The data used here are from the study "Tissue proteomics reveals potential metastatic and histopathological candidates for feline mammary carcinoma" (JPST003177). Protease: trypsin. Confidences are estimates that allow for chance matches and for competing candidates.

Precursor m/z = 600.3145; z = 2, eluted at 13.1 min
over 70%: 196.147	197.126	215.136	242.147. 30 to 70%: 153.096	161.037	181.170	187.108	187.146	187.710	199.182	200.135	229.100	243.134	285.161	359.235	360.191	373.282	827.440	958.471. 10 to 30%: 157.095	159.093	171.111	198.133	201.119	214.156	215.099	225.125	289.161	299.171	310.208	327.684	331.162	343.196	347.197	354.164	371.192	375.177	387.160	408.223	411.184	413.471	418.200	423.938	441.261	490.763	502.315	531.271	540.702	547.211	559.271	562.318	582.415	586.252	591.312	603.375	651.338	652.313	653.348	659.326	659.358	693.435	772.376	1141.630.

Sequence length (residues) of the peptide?
A total of 11 residues.

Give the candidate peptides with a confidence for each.
1. QLEGLQLEGGR - 95%

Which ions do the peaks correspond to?
214.156 a2; 225.125 b2-NH3; 242.147 b2; 289.161 y3; 343.196 a3; 354.164 b3-NH3; 371.192 b3; 411.184 b4-NH3; 418.200 y4; 591.312 p-H2O++; 651.338 b6-H2O; 659.358 y6

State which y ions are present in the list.
y3, y4 and y6.

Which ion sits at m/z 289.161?
m/z 289.161 is labelled y3, which refers to the last 3 residues (GGR), charge 1+.

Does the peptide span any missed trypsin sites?
Count: 0.

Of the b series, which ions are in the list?
b2 and b3.